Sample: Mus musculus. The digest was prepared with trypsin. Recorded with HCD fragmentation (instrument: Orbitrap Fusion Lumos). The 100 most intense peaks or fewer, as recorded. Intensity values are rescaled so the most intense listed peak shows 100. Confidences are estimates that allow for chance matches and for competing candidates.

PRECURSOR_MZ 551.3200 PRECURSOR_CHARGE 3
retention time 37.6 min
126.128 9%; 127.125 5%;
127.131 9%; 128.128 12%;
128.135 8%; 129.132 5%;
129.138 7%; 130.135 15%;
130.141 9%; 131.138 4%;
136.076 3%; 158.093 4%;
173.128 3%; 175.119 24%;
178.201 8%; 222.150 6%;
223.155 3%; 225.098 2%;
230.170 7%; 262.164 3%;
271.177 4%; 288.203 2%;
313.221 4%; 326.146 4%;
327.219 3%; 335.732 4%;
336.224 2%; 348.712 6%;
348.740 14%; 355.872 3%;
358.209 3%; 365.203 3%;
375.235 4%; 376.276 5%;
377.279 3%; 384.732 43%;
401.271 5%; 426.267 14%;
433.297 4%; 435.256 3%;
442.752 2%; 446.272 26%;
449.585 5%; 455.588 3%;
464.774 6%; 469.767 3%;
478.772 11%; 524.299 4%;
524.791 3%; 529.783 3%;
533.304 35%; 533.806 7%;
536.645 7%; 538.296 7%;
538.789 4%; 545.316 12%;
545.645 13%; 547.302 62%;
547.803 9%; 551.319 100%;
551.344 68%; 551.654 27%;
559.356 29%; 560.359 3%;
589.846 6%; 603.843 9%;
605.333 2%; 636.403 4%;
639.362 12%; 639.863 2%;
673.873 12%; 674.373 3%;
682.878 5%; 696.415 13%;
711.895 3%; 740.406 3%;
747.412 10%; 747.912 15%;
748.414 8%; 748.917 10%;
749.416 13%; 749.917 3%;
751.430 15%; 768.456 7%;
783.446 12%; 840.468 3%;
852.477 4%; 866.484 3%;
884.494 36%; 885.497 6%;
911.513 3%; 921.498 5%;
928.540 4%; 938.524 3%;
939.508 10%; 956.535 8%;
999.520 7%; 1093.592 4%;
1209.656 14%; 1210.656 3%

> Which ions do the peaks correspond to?
* 551.32 = p+++
* 547.30 = b8++
* 384.73 = b5++
* 884.49 = y8
* 559.36 = y5
* 551.65 = p+++ isotope
* 446.27 = y4
* 175.12 = y1
* 751.43 = b5-NH3
* 130.14 = reporter ion
* 426.27 = b2-NH3
* 1209.66 = y11
* 545.65 = p-NH3+++
* 696.42 = y6
* 783.45 = y7
* 128.13 = reporter ion
* 673.87 = b11-H2O++
* 545.32 = p-H2O+++
* 639.36 = b10++
* 478.77 = b7++
* 939.51 = b7-NH3
* 603.84 = b9++
* 126.13 = reporter ion
* 130.14 = reporter ion
* 547.80 = b8++ isotope
* 127.13 = reporter ion
* 956.54 = b7
* 128.14 = reporter ion
* 129.14 = reporter ion
* 538.30 = b8-H2O++
* 999.52 = y9
* 768.46 = b5
* 230.17 = whole tag
* 348.71 = y6++
* 885.50 = y8 isotope
* 222.15 = b2++
* 129.13 = reporter ion
* 127.13 = reporter ion
* 682.88 = b11++
* 636.40 = b4-NH3
* 131.14 = reporter ion
* 538.79 = b8-NH3++
* 158.09 = y1-NH3
* 852.48 = b6-NH3
* 1093.59 = b8
* 271.18 = y2-NH3
* 326.15 = int. TSH
* 928.54 = a7
* 375.24 = y3
* 674.37 = b11-H2O++ isotope
* 358.21 = y3-NH3
* 262.16 = b3-NH3++
* 469.77 = b7-H2O++
* 435.26 = b6++
* 938.52 = b7-H2O
* 866.48 = y8-H2O
* 327.22 = b4++
* 1210.66 = y11 isotope
* 560.36 = y5 isotope
* 288.20 = y2
* 605.33 = y11++
* 225.10 = int. SH
* 639.86 = b10++ isotope
* 442.75 = y8++

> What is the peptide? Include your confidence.
1. [TMT6plex]-GRPLDTSHIASIR	near certain

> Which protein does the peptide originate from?
5-oxoprolinase (Oplah, Q8K010), residues 66 to 78.

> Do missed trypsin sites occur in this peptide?
Zero missed sites.

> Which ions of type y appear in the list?
y1, y2, y3, y4, y5, y6, y7, y8, y9 and y11.

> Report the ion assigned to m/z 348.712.
The ion y6++ accounts for m/z 348.712: the last 6 residues (HIASIR), charge 2+.